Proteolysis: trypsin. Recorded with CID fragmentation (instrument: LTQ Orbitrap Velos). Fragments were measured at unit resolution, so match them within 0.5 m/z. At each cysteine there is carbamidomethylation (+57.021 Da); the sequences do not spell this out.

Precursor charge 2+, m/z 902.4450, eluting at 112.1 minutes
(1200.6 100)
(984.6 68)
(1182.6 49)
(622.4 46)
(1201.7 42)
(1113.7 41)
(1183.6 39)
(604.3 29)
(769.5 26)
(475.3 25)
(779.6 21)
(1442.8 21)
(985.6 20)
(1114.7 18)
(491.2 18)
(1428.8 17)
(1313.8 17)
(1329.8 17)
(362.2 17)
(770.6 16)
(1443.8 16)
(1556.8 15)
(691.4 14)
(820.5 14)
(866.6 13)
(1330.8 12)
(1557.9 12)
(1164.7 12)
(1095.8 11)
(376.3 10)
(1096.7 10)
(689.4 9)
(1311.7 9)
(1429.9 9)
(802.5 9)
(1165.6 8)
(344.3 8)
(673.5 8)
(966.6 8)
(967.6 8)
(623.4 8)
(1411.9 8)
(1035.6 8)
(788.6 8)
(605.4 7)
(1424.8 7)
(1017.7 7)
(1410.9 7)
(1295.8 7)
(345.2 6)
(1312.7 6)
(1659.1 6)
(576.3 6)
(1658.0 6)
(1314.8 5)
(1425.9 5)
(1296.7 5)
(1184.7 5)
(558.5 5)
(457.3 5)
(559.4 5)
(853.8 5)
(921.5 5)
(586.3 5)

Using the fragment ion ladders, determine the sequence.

The precursor appears at m/z 902.4450 with charge 2+; its neutral mass is 1802.875 Da.

y series, read from the C-terminus, beginning at water plus a proton (19.018):
y? 362.2: +343.2 = an unread stretch
y? 475.3: +113.1 = L/I
y? 622.4: +147.1 = F
y? 769.5: +147.1 = F
y? 984.6: +215.1 = a gap (could be K/Q + S, or N + T, in either order)
y? 1113.7: +129.1 = E
y? 1200.6: +86.9 = S
y? 1313.8: +113.2 = L/I
y? 1428.8: +115.0 = D
Taking the last y ion from MH+ leaves 375.1 = an unread stretch

For the b series, read from the N-terminus and start from a proton (1.007):
b? 376.3: +375.3 = an unread stretch
b? 491.2: +114.9 = D
b? 604.3: +113.1 = L/I
b? 691.4: +87.1 = S
b? 820.5: +129.1 = E
b? 921.5: +101.0 = T
b? 1035.6: +114.1 = N
b? 1182.6: +147.0 = F
b? 1329.8: +147.2 = F
b? 1442.8: +113.0 = L/I
b? 1556.8: +114.0 = N
b? 1658.0: +101.2 = T
Going from the last b ion to the whole peptide (MH+ minus water): 127.9 = K/Q

These steps get as far as [375.3 Da]DLSETNFFLNT(K/Q), leaving the gaps open. Mass does not tell L from I, so L stands for either.

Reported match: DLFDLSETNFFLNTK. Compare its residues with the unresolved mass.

375.3 = DLF (calculated 375.179)
Total: 1802.873 Da calculated, 1802.875 Da from the precursor.

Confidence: confident
Peak assignments:
344.3	y3-H2O
362.2	y3
376.3	b3
457.3	y4-H2O
475.3	y4
491.2	b4
576.3	a5
586.3	b5-H2O
604.3	b5
622.4	y5
623.4	y5 isotope
673.5	b6-H2O
691.4	b6
769.5	y6
770.6	y6 isotope
779.6	y13-H2O 2+
788.6	y13 2+
802.5	b7-H2O
820.5	b7
921.5	b8
966.6	y8-H2O
984.6	y8
985.6	y8 isotope
1035.6	b9
1113.7	y9
1114.7	y9 isotope
1164.7	b10-H2O
1182.6	b10
1183.6	b10 isotope
1200.6	y10
1201.7	y10 isotope
1295.8	y11-H2O
1311.7	b11-H2O
1313.8	y11
1314.8	y11 isotope
1329.8	b11
1330.8	b11 isotope
1410.9	y12-H2O
1411.9	y12-NH3
1424.8	b12-H2O
1425.9	b12-H2O isotope
1428.8	y12
1429.9	y12 isotope
1442.8	b12
1443.8	b12 isotope
1556.8	b13
1557.9	b13 isotope
1658.0	b14
1659.1	b14 isotope